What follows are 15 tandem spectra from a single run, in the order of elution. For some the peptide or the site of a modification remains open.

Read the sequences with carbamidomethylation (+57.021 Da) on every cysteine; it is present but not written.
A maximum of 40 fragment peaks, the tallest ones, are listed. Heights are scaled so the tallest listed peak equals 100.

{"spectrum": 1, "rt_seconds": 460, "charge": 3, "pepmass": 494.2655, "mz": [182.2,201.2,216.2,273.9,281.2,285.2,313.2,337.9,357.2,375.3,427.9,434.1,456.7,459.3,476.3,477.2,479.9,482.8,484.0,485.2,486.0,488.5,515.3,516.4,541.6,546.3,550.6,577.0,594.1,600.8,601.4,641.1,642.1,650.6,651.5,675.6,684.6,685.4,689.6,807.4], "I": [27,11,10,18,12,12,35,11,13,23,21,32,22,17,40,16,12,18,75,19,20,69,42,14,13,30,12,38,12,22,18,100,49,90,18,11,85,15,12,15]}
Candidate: LSKADYEKHKVY (firm)
Modifications: none | Calculated monoisotopic mass: 1479.7722 Da | Specificity: one end was not made by the enzyme
Peak annotations: {"182.2": "y(1)", "201.2": "b(2)", "273.9": "y(4)++", "281.2": "y(2)", "337.9": "y(5)++", "427.9": "y(10)+++", "434.1": "b(11)+++", "459.3": "b(8)-H2O++", "484.0": "y(7)++", "488.5": "parent-H2O+++", "515.3": "b(5)", "516.4": "b(5) isotope", "541.6": "y(8)++", "546.3": "y(4)", "577.0": "y(9)++", "600.8": "b(10)++", "641.1": "y(10)++", "650.6": "b(11)++", "684.6": "y(11)++", "807.4": "b(7)"}

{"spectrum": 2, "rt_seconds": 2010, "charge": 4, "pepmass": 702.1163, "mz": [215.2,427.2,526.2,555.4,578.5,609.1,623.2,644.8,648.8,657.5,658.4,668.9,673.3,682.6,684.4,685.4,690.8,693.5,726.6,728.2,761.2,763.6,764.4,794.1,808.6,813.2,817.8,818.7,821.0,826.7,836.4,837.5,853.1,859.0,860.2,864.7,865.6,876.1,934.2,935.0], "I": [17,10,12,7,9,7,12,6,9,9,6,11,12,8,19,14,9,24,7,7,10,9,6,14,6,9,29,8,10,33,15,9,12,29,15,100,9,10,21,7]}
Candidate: INKAVGDKLPECEAVCGKPKNPANPV (good)
Modifications: only the fixed ones | Calculated monoisotopic mass: 2804.4313 Da | Specificity: one end was not made by the enzyme
Peak annotations: {"215.2": "y(2)", "427.2": "b(4)", "526.2": "b(5)", "555.4": "a(6)", "623.2": "y(17)+++", "657.5": "b(18)+++", "728.2": "b(13)++", "763.6": "b(14)++", "808.6": "b(8)-H2O", "813.2": "b(15)++", "821.0": "y(15)++", "826.7": "b(23)+++ or b(8)", "836.4": "y(8)", "837.5": "y(8) isotope", "864.7": "b(24)+++", "934.2": "y(17)++"}

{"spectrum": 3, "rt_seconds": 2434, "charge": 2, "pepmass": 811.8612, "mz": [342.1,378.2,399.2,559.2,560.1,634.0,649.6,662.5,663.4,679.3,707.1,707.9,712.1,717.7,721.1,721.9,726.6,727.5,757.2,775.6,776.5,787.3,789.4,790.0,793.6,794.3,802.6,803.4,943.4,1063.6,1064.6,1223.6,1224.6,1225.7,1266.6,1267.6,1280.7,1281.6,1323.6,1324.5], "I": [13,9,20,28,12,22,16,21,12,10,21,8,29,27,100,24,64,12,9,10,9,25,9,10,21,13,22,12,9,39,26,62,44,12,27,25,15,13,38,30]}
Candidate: AVEGPPERDLCGCY (good)
Modifications: only the fixed ones | Calculated monoisotopic mass: 1621.6865 Da | Species: Homo sapiens | Specificity: one end was not made by the enzyme
Peak annotations: {"342.1": "y(2)", "399.2": "y(3)", "559.2": "y(4)", "560.1": "y(4) isotope", "634.0": "y(10)++", "662.5": "y(11)++", "726.6": "y(12)++", "787.3": "y(6)", "943.4": "y(7)", "1266.6": "y(10)", "1267.6": "y(10) isotope", "1323.6": "y(11)", "1324.5": "y(11) isotope"}

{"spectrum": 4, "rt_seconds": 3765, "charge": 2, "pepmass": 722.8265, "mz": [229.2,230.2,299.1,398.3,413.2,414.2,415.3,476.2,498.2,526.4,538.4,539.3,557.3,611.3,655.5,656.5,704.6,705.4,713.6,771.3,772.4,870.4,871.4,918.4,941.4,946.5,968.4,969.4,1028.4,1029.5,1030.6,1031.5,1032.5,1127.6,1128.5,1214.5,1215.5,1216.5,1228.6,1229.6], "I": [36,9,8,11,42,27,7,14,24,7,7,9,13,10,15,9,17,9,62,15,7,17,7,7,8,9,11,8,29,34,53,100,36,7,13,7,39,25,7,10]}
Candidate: EGQVSGM(+15.99)PNDPSPL isolated at M+1 (good)
Modifications: oxidation on M7 | Calculated monoisotopic mass: 1442.6348 Da | Species: Homo sapiens
Peak annotations: {"229.2": "y(2)", "299.1": "y(3)-NH3", "413.2": "y(4)", "414.2": "b(4)", "415.3": "b(4) isotope", "713.6": "parent-H2O++", "1030.6": "y(10)", "1031.5": "b(10)", "1032.5": "b(10) isotope", "1128.5": "b(11)", "1215.5": "b(12)", "1216.5": "b(12) isotope"}

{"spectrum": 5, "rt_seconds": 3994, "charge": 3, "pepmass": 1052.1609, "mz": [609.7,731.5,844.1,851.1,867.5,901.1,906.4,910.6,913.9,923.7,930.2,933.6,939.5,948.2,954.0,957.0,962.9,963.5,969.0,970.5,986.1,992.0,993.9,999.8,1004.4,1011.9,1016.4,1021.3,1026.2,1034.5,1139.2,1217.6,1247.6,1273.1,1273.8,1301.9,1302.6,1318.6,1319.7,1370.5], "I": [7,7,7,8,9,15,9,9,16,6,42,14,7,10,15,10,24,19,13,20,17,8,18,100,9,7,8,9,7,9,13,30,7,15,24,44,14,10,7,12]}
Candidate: SAPCHGPPLGAEN(+0.98)FTVTVANEHRGSQAVSY (fair) or SAPCHGPPLGAENFTVTVAN(+0.98)EHRGSQAVSY (speculative)
Peak annotations (first sequence): {"851.1": "y(16)-H2O++", "867.5": "y(8)", "906.4": "b(26)+++", "913.9": "y(26)+++", "930.2": "b(27)+++", "933.6": "y(17)++", "962.9": "b(28)+++", "992.0": "b(29)+++", "999.8": "y(28)+++", "1004.4": "y(9)", "1011.9": "b(20)++", "1247.6": "y(11)", "1273.1": "y(24)++", "1301.9": "y(25)++", "1318.6": "y(12)", "1319.7": "y(12) isotope", "1370.5": "y(26)++"}

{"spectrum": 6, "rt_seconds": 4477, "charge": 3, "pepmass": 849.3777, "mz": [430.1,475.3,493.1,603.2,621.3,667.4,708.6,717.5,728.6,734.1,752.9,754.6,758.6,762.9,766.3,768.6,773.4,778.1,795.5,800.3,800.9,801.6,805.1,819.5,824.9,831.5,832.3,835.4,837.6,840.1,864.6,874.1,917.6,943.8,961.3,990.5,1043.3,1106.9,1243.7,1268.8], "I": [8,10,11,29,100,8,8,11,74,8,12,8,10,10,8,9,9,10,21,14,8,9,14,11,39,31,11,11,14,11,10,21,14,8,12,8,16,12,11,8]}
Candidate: WGTKIKDAMICAGASGVSSCMGDSG (good)
Modifications: only the fixed ones | Calculated monoisotopic mass: 2545.1070 Da | Species: Bos taurus | Specificity: one end was not made by the enzyme
Peak annotations: {"768.6": "y(23)+++", "800.3": "y(8)", "874.1": "b(17)++", "917.6": "b(18)++", "961.3": "b(19)++", "1043.3": "y(11)", "1106.9": "b(21)++"}

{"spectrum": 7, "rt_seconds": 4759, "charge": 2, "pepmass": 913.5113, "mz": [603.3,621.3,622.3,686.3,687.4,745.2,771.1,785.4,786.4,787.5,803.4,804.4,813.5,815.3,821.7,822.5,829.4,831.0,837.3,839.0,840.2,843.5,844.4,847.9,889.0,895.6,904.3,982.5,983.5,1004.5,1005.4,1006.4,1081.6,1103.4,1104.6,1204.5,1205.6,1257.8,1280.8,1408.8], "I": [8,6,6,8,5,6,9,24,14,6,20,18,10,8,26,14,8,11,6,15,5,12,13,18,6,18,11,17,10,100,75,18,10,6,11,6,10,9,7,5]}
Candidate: PVSVADGRISVAQGASKAL (good)
Modifications: none | Calculated monoisotopic mass: 1825.0058 Da | Species: Homo sapiens
Peak annotations: {"745.2": "y(8)", "815.3": "y(17)++", "844.4": "y(9)", "847.9": "b(18)++", "895.6": "b(9)", "904.3": "parent-H2O++", "982.5": "b(10)", "983.5": "b(10) isotope", "1081.6": "b(11)", "1257.8": "y(13)", "1280.8": "b(13)", "1408.8": "b(15)"}

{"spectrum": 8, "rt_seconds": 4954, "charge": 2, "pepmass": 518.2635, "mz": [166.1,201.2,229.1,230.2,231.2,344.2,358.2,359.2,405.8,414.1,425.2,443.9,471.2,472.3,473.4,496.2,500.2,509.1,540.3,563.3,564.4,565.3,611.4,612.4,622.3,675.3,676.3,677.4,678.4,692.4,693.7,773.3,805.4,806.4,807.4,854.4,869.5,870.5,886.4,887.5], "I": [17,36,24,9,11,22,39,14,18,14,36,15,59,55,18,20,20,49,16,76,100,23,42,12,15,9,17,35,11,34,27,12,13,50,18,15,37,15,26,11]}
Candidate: VMLPVADQY (firm)
Modifications: none | Calculated monoisotopic mass: 1034.5107 Da | Species: Homo sapiens
Peak annotations: {"231.2": "b(2)", "344.2": "b(3)", "425.2": "y(3)", "496.2": "y(4)", "509.1": "parent-H2O++", "540.3": "b(5)", "611.4": "b(6)", "612.4": "b(6) isotope", "675.3": "y(6)-NH3", "692.4": "y(6)", "805.4": "y(7)", "854.4": "b(8)"}

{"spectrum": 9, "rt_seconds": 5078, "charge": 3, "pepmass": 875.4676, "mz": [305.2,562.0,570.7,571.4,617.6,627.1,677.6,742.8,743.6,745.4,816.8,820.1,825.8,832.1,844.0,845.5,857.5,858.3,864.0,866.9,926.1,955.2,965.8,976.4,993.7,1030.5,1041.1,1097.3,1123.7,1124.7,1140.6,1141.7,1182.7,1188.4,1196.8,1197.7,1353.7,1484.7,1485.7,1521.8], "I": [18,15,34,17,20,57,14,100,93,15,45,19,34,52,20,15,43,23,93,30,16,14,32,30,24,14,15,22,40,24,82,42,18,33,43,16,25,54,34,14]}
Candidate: QPKAAPSVTLFPPSSEELQANKATL (good)
Modifications: none | Calculated monoisotopic mass: 2623.3857 Da | Specificity: one end was not made by the enzyme
Peak annotations: {"562.0": "b(11)-H2O++", "570.7": "b(11)++", "617.6": "y(6)", "742.8": "y(14)++", "745.4": "y(7)", "816.8": "y(15)++", "832.1": "b(24)+++", "976.4": "b(10)-NH3", "993.7": "b(10)", "1097.3": "b(21)++", "1140.6": "b(11)", "1141.7": "b(11) isotope", "1196.8": "b(23)++", "1484.7": "y(14)", "1485.7": "y(14) isotope"}

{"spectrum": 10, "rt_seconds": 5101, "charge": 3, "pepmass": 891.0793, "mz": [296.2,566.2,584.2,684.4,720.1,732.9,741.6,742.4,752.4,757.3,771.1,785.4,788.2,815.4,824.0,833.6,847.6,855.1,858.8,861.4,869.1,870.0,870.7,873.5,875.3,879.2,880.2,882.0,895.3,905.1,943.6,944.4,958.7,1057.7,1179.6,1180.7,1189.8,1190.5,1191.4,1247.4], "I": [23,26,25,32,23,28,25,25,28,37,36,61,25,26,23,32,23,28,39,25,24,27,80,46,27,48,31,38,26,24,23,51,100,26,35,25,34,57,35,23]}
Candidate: QPRSVSGSPGQSVTISCTGTSSDVGGY (tentative)
Peak annotations: {"296.2": "y(3)", "684.4": "y(7)", "741.6": "b(15)++", "785.4": "y(8)", "943.6": "y(10)", "944.4": "b(19)++", "1179.6": "b(24)-H2O++", "1190.5": "y(12)", "1191.4": "y(12) isotope"}

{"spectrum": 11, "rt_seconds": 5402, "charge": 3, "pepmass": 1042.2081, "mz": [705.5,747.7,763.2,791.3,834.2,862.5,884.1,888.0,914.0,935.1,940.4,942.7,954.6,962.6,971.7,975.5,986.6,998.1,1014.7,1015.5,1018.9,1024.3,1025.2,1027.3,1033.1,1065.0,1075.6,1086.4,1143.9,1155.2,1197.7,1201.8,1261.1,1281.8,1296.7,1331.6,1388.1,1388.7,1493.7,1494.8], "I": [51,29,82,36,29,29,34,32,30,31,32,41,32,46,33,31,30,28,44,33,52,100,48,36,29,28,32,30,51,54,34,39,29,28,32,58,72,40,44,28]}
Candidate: VTVSSASTKGPSVFPLAPSSKSTSGGTAALGCL isolated at M+2 (good)
Modifications: only the fixed ones | Calculated monoisotopic mass: 3121.5965 Da | Species: Homo sapiens
Peak annotations: {"705.5": "y(7)", "747.7": "y(16)++", "884.1": "y(28)+++", "888.0": "y(19)++ or b(29)+++", "998.1": "b(32)+++", "1201.8": "b(13)", "1331.6": "b(29)++", "1388.1": "b(30)++", "1493.7": "y(16)", "1494.8": "y(16) isotope"}

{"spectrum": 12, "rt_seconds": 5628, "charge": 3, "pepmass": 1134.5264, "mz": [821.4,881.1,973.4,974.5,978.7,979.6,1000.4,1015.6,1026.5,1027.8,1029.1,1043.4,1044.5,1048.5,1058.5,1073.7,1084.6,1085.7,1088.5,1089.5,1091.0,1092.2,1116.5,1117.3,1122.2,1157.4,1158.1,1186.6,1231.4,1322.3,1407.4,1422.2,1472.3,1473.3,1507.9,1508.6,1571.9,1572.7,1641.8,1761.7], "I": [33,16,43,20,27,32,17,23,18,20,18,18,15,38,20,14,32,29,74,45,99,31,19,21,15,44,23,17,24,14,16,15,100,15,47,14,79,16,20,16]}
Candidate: GNSWQEETRPGCGATEPGDCPKLDSLVAQQL isolated at M+1 (speculative) or GN(+0.98)SWQEETRPGCGATEPGDCPKLDSLVAQQL (speculative)
Peak annotations (first sequence): {"821.4": "y(15)++", "881.1": "b(16)++", "1000.4": "y(19)++", "1015.6": "b(19)++", "1048.5": "y(28)+++", "1088.5": "b(9)", "1089.5": "b(9) isotope", "1157.4": "y(22)++", "1322.3": "b(24)++", "1422.2": "b(26)++", "1571.9": "y(28)++"}

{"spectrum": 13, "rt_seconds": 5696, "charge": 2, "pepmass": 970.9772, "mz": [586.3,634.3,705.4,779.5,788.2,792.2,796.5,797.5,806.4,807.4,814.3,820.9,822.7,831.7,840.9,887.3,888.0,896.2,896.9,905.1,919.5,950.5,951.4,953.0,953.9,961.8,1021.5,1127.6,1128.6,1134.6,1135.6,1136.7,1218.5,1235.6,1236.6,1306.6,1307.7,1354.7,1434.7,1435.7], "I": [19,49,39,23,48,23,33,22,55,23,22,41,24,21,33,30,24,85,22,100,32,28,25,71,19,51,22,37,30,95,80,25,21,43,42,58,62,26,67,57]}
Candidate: WLGNDNIHALTAQGTSEL isolated at M+1 (fair)
Peak annotations: {"586.3": "b(5)", "634.3": "y(6)", "705.4": "y(7)", "806.4": "y(8)", "807.4": "y(8) isotope", "820.9": "y(16)++", "905.1": "b(17)++", "919.5": "y(9)", "950.5": "b(8)", "961.8": "parent-H2O++", "1021.5": "b(9)", "1127.6": "y(11)", "1128.6": "y(11) isotope", "1134.6": "b(10)", "1135.6": "b(10) isotope", "1235.6": "b(11)", "1306.6": "b(12)", "1354.7": "y(13)", "1434.7": "b(13)", "1435.7": "b(13) isotope"}

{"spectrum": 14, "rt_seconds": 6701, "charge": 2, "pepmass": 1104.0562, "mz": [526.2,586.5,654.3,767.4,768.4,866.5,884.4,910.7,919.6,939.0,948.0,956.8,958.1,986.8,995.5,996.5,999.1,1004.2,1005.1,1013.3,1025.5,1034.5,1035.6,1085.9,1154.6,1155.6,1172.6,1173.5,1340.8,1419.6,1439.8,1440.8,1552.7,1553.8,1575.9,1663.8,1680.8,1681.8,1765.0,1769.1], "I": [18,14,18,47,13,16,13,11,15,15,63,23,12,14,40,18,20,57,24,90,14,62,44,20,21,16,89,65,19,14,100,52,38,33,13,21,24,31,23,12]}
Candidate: NSGALTSGVHTFPAVLQSSGLY isolated at M+1 (good)
Modifications: none | Calculated monoisotopic mass: 2205.1066 Da
Peak annotations: {"526.2": "y(5) or b(6)-H2O", "654.3": "y(6)", "767.4": "y(7)", "768.4": "y(7) isotope", "866.5": "y(8)", "884.4": "b(18)++", "919.6": "y(9)-H2O or b(19)-NH3++", "939.0": "y(18)++", "1013.3": "b(21)++", "1025.5": "b(11)", "1034.5": "y(10)", "1035.6": "y(10) isotope", "1154.6": "b(12)-H2O", "1172.6": "b(12)", "1173.5": "b(12) isotope", "1340.8": "b(14)", "1419.6": "y(13)", "1439.8": "b(15)", "1440.8": "b(15) isotope", "1552.7": "b(16)", "1553.8": "b(16) isotope", "1575.9": "y(15)", "1663.8": "b(17)-NH3", "1680.8": "b(17)", "1681.8": "b(17) isotope"}

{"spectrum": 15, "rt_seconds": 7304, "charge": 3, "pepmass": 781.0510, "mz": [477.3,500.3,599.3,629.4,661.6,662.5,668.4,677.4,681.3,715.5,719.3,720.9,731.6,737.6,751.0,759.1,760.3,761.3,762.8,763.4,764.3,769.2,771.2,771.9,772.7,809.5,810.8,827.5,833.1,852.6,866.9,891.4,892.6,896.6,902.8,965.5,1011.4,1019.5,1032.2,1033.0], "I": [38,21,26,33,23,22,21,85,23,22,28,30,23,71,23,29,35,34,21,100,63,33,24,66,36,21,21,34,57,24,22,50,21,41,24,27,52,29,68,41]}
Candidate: TAGPQGSPLSDPDVQITGNNIM(+15.99)L (good)
Modifications: oxidation on M22 | Calculated monoisotopic mass: 2340.1267 Da | Species: Homo sapiens
Peak annotations: {"599.3": "b(7)", "661.6": "b(14)++", "677.4": "y(6)", "833.1": "b(17)++", "852.6": "b(18)-H2O++", "891.4": "y(8)", "1011.4": "b(11)", "1019.5": "y(9)", "1032.2": "b(21)++"}

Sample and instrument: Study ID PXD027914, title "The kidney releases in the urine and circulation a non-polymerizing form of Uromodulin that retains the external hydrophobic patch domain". In terms of species, the sample is from Homo sapiens. Sample conditions: method: Orbitrap Fusion Lumos, chymotrypsin digest, CID. Digestion of the proteins employed chymotrypsin. Note that fragmentation was by CID. The fragment scans are low resolution (about ±0.5 m/z).